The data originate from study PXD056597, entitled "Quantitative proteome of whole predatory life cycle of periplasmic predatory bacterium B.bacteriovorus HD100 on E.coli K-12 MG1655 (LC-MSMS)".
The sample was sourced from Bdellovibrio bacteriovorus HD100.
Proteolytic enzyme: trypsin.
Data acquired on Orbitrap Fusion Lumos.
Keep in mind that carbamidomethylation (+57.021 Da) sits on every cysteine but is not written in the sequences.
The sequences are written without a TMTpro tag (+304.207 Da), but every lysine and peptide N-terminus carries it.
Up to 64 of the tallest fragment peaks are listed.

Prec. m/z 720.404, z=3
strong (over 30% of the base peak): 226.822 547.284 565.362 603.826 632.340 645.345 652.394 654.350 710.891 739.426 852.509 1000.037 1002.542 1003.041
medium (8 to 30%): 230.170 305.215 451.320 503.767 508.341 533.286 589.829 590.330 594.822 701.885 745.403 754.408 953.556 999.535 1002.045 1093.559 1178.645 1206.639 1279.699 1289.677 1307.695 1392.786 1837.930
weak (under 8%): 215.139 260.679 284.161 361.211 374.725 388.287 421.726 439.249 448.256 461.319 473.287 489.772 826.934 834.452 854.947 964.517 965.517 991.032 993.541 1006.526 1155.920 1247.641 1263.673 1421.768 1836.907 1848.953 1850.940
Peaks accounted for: 451.320 (y_1 +K), 508.341 (y_2 +G), 565.362 (y_3 +G), 652.394 (y_4 +S), 739.426 (y_5 +S), 852.509 (y_6 +L), 953.556 (y_7 +T), 461.319 (b_1 +R), 439.249 (b_5^2+), 1006.526 (b_6 +E), 503.767 (b_6^2+), 1093.559 (b_7 +S), 547.284 (b_7^2+), 1206.639 (b_8 +L), 603.826 (b_8^2+), 1307.695 (b_9 +T), 654.350 (b_9^2+), 710.891 (b_10^2+ +L), 754.408 (b_11^2+ +S), 854.947 (b_14^2+ +SGG), 361.211 (y_5-H2O^2+), 594.822 (b_8-H2O^2+), 1289.677 (b_9-H2O), 645.345 (b_9-H2O^2+), 701.885 (b_10-H2O^2+), 745.403 (b_11-H2O^2+), 1178.645 (a_8), 1279.699 (a_9), 215.139 (internal LT), 305.215 (whole tag)
What it could be: {"RSPMTESLTLSSGGK": "near certain, 99%"}
Mods: only the fixed ones; Monoisotopic mass: 2158.1913 Da; Share of listed intensity explained: 65%; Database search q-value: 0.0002; Source protein: Biopolymer transporter ExbD (Bd0418, Q6MQP2); Order not shown by the fragments: S2-T5